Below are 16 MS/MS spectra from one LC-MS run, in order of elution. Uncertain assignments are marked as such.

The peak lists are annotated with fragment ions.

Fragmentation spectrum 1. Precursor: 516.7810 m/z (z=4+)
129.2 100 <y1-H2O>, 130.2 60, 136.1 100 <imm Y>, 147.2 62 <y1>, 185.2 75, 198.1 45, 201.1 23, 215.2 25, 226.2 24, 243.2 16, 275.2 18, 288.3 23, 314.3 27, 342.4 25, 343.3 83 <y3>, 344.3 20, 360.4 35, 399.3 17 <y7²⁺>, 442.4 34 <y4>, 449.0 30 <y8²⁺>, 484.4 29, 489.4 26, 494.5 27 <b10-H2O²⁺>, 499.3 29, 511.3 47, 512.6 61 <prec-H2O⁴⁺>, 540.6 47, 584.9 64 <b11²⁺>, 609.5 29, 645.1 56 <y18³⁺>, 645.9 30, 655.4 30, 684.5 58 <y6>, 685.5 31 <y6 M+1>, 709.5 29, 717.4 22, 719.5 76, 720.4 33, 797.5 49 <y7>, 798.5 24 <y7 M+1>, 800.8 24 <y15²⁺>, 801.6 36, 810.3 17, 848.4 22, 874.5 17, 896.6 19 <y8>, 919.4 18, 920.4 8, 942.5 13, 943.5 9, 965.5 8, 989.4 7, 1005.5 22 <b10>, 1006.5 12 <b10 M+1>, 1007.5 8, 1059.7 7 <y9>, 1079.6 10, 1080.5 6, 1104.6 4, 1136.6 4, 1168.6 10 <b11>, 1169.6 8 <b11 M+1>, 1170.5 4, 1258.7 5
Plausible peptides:
#1 MM(+15.99)GKPQTSGAYVLNKVPVK	85%
#2 M(+15.99)MGKPQTSGAYVLNKVPVK	15%
Monoisotopic mass: 2063.0908 Da
Precursor mass error: +2.0 ppm
Species: Mus musculus

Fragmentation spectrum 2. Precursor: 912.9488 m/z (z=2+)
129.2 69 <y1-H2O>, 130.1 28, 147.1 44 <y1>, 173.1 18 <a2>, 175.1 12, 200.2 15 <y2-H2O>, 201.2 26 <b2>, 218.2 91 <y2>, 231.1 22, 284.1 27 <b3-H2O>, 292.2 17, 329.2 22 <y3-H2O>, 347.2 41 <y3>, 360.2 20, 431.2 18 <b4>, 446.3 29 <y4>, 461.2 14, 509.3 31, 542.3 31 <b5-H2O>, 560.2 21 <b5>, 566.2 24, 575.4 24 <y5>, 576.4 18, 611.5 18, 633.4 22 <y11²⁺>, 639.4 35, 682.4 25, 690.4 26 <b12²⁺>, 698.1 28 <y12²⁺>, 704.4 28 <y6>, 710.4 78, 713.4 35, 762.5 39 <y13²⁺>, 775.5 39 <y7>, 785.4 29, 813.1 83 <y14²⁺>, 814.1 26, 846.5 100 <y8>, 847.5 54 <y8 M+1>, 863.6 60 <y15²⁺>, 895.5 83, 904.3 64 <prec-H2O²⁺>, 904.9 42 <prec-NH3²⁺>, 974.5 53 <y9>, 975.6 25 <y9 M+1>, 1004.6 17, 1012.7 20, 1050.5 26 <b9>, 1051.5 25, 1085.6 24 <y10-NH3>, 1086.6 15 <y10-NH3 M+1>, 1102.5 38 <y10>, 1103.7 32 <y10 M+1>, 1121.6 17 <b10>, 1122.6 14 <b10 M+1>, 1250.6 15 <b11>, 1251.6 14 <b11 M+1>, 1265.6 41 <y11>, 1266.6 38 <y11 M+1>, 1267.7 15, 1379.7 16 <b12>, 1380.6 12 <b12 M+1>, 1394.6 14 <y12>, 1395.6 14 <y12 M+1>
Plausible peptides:
#1 VTTEEYQKAAEEVEAK	99%
Monoisotopic mass: 1823.8789 Da
Precursor mass error: +2.3 ppm
Species: Mus musculus

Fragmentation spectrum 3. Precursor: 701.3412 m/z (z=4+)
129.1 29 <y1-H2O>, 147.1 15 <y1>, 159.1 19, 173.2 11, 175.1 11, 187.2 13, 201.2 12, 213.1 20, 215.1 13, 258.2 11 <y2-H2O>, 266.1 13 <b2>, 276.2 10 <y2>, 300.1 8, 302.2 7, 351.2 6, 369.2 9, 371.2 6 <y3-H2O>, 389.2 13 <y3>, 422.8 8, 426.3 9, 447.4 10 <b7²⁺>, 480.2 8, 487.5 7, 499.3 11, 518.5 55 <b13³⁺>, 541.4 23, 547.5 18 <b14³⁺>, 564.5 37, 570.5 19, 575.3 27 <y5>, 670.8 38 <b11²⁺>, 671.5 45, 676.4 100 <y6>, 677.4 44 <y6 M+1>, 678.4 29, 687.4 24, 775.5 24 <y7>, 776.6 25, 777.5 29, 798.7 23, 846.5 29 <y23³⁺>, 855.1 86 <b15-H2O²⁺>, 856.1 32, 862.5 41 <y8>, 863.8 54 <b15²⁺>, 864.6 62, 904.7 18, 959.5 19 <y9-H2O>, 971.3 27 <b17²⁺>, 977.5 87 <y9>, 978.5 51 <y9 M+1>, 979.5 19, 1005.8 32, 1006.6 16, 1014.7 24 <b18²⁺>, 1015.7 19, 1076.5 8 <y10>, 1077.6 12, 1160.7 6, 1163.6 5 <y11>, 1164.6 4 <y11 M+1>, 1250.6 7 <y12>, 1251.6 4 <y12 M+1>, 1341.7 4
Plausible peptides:
#1 HKQELEKFGENPDSSVDSVTADLEK	99%
Monoisotopic mass: 2801.3355 Da
Precursor mass error: +0.1 ppm
Species: Mus musculus

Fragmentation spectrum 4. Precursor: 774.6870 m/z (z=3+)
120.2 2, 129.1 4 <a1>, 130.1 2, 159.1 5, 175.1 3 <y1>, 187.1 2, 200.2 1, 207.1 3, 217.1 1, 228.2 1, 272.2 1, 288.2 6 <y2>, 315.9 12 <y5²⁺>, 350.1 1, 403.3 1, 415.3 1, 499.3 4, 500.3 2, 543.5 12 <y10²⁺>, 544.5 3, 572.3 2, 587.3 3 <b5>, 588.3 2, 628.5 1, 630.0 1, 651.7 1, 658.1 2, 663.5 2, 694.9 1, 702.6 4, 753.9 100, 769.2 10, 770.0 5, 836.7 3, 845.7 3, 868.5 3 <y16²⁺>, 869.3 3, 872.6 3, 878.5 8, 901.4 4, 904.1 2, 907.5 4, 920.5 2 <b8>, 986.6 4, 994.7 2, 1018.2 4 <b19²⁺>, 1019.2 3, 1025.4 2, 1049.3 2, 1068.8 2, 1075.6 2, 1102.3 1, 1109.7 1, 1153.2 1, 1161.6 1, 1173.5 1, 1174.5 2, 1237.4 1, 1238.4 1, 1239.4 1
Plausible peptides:
#1 RDAEDAM(+15.99)DAMDGAVLDGRELR	65%
#2 RDAEDAMDAM(+15.99)DGAVLDGRELR	25%
Species: Mus musculus

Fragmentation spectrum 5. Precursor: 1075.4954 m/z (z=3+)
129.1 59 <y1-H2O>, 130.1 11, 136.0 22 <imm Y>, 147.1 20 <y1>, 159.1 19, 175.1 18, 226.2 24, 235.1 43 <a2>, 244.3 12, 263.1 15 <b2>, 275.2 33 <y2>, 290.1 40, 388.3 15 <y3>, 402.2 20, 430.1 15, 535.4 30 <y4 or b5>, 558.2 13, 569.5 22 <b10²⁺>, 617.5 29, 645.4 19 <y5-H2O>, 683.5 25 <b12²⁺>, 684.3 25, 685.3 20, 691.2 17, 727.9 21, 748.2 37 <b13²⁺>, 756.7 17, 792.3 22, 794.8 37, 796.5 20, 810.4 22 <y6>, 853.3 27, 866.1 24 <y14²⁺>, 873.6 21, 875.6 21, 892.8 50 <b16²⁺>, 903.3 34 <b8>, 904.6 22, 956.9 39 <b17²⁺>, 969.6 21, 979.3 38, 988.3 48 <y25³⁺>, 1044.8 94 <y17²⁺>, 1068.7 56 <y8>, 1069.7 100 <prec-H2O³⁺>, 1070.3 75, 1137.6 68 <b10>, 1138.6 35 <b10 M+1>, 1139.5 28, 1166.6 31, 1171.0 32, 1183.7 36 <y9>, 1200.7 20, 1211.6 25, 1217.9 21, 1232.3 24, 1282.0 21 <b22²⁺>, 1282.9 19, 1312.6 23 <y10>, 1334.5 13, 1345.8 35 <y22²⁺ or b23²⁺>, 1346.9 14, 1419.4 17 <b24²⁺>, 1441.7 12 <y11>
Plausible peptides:
#1 YVSGKRPDYAPMESSDEEDEEFQFIKK	99%
Monoisotopic mass: 3223.4656 Da
Precursor mass error: -0.4 ppm
Species: Mus musculus

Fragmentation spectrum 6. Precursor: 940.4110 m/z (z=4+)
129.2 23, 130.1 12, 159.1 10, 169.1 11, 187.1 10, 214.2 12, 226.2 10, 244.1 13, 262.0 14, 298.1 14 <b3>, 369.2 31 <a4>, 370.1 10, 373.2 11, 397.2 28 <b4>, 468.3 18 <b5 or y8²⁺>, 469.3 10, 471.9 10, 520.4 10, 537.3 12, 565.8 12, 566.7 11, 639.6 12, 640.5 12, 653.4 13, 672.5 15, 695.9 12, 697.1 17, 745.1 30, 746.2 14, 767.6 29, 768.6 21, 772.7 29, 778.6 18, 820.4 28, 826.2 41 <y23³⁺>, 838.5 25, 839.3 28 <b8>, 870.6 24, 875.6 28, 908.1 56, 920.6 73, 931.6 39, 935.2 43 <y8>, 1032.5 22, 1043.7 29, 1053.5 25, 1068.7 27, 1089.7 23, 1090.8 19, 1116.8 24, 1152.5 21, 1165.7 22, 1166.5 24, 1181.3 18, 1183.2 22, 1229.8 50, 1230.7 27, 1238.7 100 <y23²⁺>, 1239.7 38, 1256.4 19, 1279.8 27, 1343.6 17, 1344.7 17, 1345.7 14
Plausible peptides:
#1 (-17.03)-QADVADQQTTELPAENGETENQSPASEEEKEAKSD	90%
Monoisotopic mass: 3757.6198 Da
Precursor mass error: -1.3 ppm
Species: Mus musculus

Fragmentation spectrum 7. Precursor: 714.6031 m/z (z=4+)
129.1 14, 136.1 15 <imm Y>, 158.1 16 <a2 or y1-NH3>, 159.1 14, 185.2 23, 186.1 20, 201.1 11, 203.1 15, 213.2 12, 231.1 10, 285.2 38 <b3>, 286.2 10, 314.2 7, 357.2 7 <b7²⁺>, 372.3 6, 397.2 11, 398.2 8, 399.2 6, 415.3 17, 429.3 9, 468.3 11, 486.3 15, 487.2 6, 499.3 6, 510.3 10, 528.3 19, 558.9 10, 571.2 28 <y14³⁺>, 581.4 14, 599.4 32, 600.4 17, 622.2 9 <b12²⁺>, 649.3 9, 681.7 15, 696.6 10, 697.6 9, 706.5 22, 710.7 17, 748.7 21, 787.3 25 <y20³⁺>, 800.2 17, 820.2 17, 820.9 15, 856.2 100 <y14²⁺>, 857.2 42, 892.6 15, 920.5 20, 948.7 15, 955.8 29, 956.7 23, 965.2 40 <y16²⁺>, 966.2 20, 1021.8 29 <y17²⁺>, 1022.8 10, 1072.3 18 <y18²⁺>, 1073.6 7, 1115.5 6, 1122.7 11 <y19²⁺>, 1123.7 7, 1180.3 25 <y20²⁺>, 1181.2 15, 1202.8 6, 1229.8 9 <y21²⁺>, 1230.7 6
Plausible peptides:
#1 NAVIVDTTICDPHYNLAHSSRPFER	99%
Monoisotopic mass: 2854.3821 Da
Precursor mass error: +0.4 ppm
Species: Mus musculus

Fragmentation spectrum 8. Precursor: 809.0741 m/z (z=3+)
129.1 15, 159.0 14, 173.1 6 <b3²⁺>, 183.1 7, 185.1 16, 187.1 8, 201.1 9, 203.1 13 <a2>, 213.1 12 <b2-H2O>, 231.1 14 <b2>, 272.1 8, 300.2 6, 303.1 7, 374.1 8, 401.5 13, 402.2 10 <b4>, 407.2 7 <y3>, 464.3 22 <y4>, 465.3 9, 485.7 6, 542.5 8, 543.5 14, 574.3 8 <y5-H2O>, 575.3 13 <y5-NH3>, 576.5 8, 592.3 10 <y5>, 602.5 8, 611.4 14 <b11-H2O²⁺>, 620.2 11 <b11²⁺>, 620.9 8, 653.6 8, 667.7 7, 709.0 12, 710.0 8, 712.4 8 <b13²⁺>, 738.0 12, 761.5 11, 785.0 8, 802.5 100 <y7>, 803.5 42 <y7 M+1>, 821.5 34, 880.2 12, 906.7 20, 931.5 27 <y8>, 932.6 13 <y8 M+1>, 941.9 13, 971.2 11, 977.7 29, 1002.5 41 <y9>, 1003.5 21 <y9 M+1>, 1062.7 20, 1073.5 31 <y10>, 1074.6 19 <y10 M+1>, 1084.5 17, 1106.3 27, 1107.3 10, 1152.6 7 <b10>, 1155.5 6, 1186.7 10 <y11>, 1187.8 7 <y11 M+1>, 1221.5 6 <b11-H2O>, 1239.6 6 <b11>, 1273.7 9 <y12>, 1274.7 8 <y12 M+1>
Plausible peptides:
#1 TENGLKQM(+15.99)SFSLAAEPIQGPYK	99%
Monoisotopic mass: 2424.1995 Da
Precursor mass error: +0.4 ppm

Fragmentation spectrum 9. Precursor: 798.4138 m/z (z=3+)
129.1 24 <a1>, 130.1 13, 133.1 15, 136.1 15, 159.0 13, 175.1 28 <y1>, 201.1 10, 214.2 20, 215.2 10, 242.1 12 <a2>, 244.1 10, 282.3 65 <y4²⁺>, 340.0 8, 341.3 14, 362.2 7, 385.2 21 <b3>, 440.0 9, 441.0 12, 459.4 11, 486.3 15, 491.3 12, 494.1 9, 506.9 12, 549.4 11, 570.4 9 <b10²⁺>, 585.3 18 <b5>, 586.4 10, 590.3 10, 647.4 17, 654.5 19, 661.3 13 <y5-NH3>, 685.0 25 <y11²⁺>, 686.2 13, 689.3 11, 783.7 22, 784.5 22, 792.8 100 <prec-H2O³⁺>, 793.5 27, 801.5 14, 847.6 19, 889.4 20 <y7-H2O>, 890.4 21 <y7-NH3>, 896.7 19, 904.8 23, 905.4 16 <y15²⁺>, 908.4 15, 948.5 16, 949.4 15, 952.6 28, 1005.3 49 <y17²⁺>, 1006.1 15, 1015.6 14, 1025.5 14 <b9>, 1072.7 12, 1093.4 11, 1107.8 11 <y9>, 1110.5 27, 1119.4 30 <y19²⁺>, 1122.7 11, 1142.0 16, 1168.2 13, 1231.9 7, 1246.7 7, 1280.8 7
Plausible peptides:
#1 RIDSLPLTENFSLQTDMTRR	99%
Monoisotopic mass: 2392.2169 Da
Precursor mass error: +1.1 ppm
Species: Mus musculus

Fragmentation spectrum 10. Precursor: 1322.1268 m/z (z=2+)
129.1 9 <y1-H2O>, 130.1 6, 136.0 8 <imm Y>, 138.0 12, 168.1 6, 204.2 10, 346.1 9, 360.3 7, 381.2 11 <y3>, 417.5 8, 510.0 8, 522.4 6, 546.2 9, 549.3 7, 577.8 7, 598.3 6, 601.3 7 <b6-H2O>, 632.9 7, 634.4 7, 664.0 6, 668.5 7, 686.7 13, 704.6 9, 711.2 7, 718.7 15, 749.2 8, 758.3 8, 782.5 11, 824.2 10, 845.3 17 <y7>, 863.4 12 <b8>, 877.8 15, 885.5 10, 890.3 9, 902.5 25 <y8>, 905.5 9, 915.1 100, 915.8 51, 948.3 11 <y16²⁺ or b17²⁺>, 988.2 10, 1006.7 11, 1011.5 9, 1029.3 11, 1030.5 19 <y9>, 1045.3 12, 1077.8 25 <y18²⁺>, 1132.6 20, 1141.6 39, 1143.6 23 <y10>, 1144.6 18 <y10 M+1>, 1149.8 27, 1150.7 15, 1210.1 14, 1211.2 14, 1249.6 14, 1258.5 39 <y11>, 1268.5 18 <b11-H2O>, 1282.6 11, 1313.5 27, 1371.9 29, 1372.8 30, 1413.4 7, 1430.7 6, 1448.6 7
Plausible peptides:
#1 LSSSDEEDFLYVDIKGPTHEFSK	90%
Monoisotopic mass: 2642.2388 Da
Precursor mass error: +0.1 ppm
Species: Mus musculus

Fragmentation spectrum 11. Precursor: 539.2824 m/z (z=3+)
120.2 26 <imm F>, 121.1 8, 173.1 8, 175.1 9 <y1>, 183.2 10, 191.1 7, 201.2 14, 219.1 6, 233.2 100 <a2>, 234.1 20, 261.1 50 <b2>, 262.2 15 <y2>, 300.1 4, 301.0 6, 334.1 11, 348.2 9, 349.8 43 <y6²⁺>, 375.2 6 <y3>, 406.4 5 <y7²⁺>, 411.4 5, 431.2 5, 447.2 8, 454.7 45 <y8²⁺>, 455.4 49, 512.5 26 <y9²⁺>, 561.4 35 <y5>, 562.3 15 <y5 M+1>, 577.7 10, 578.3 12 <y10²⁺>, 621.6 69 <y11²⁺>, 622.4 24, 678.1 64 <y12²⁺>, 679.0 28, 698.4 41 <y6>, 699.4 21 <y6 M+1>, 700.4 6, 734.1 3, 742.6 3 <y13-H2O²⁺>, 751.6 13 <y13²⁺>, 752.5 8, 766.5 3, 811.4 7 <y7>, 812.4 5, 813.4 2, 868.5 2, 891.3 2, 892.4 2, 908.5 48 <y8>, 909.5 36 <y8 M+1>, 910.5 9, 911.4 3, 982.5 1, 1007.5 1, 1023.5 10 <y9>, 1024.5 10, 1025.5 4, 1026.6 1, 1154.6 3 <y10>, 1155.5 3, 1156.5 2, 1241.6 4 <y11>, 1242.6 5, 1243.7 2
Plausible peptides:
#1 LFLSMDPIHGEISR at M+1	90%
Monoisotopic mass: 1613.8236 Da

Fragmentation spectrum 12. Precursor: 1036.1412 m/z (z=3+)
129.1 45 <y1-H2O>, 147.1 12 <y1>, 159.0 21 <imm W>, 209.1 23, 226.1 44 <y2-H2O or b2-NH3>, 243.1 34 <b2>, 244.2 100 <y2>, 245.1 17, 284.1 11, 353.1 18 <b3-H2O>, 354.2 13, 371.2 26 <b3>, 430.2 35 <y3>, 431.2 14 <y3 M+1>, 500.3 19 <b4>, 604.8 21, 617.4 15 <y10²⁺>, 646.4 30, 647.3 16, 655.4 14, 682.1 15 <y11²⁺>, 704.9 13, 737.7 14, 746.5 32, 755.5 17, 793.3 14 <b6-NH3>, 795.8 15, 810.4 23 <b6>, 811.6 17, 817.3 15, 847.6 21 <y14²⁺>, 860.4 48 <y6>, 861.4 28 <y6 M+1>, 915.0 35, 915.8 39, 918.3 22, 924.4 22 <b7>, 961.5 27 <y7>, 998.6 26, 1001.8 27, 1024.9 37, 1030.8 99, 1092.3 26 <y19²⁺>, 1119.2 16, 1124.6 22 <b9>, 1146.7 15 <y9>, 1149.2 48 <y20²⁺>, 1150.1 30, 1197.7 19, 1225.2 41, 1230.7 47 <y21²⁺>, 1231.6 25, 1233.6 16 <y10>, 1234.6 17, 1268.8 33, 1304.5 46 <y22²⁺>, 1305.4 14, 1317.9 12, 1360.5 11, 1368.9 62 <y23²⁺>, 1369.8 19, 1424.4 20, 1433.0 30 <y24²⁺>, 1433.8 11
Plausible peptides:
#1 NKQEFYNISSSDSEDESGKTPWFWPK	99%
Monoisotopic mass: 3105.3992 Da
Precursor mass error: +0.8 ppm
Species: Mus musculus

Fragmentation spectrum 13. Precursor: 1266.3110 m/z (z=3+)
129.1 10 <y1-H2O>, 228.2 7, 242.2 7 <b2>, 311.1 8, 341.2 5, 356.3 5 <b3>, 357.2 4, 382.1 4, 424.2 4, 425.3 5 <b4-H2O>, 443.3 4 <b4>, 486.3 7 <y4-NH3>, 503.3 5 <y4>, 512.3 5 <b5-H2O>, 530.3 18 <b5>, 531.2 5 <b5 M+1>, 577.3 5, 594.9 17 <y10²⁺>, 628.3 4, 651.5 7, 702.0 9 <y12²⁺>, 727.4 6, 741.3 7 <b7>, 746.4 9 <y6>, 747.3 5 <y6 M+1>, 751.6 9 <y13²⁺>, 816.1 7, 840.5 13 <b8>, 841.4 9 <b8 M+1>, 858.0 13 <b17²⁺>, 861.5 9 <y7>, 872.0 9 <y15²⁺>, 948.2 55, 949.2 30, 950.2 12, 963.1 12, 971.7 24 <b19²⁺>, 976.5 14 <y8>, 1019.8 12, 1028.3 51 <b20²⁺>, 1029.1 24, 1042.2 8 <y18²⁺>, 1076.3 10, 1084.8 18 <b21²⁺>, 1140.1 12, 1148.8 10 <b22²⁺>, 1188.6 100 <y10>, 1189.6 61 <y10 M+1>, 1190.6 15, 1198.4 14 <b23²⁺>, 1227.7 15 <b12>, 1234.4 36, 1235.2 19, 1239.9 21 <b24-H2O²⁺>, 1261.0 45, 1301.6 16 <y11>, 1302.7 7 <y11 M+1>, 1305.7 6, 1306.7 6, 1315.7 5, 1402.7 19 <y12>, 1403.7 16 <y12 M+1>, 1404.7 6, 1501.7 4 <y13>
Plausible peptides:
#1 KINSSPNVNTTASGVEDLNIIQVTIPDDDNERLSK	99%
Monoisotopic mass: 3795.9127 Da
Precursor mass error: -0.4 ppm
Species: Mus musculus

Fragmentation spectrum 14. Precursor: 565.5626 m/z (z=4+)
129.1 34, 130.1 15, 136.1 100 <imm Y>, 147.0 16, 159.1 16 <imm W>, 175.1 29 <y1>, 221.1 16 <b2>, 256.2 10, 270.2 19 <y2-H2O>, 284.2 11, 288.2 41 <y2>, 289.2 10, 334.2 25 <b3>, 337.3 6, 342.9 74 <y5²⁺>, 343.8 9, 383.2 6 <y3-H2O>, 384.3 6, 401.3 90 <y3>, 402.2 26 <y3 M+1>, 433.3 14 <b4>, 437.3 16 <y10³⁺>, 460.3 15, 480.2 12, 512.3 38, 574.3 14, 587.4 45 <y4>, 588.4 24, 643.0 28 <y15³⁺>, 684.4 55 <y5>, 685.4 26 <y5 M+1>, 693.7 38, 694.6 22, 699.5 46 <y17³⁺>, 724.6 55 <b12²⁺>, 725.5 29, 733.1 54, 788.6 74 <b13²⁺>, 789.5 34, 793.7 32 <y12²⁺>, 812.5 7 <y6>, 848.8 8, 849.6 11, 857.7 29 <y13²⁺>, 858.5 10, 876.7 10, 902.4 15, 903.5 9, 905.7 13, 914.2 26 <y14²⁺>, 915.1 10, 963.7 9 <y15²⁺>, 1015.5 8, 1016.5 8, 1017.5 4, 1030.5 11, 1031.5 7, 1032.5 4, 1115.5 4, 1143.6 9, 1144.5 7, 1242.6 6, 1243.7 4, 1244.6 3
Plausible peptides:
#1 YGIVLKEFRPEDQPWLLR	99%
Monoisotopic mass: 2258.2212 Da
Precursor mass error: +0.1 ppm
Species: Mus musculus

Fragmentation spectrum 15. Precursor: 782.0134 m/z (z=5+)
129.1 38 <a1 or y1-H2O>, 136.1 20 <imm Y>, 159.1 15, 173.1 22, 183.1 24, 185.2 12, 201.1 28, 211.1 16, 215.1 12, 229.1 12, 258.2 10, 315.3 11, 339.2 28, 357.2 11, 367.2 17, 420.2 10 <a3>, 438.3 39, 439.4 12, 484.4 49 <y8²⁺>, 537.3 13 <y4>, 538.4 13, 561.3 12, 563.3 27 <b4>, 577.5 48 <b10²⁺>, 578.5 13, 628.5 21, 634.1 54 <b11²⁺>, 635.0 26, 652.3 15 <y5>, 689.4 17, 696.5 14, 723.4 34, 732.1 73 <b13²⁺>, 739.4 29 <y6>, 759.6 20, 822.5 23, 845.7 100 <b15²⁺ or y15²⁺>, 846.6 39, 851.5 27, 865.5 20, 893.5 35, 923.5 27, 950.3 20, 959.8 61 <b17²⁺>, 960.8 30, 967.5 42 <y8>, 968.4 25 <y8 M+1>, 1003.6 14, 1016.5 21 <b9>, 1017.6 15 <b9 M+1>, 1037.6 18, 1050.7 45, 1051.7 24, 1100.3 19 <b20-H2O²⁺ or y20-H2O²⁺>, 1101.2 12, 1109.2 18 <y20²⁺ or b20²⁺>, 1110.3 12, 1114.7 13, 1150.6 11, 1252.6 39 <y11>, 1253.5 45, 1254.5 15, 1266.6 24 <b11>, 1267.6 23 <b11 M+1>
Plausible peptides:
#1 RYQDAPGVEHIPVVQIDLSVPLKVPGMPMSDQYVK	90%
Monoisotopic mass: 3905.0220 Da
Precursor mass error: +2.2 ppm
Species: Mus musculus

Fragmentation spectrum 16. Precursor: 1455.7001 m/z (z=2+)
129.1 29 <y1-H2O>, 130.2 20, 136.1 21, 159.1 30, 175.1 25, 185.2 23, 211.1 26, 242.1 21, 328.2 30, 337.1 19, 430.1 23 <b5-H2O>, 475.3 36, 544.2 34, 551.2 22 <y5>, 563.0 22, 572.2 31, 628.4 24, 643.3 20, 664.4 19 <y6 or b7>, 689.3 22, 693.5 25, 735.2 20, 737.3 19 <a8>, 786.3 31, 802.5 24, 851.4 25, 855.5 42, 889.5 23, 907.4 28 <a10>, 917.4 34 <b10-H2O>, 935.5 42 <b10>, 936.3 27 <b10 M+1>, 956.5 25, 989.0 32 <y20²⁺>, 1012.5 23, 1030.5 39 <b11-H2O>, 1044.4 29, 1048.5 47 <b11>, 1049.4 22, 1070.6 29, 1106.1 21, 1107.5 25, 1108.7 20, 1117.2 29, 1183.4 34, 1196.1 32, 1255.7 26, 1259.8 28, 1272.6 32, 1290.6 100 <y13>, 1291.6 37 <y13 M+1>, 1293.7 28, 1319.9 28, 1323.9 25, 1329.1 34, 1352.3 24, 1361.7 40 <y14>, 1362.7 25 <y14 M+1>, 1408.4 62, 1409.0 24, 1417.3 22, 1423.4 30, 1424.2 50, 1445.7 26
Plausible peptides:
#1 EAGCSSETGLLPGSIFAPSGANSLLDMASK	90%
Monoisotopic mass: 2909.3787 Da
Precursor mass error: +2.4 ppm
Species: Mus musculus

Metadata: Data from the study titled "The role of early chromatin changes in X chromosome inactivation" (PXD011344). The sample was sourced from Mus musculus. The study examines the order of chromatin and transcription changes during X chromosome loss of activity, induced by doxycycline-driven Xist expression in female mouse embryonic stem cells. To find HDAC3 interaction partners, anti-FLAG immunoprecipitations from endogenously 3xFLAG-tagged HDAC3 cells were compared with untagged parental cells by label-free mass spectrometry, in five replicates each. Sample conditions: strain: TX1072 female embryonic stem cell line or derived clone; material: embryonic stem cell nuclear extract; extract: anti-FLAG immunoprecipitation, on-bead digest. The protease used was trypsin. The instrument was Orbitrap Fusion, and the fragmentation method was HCD. Fragments were measured at unit resolution, so match them within 0.5 m/z.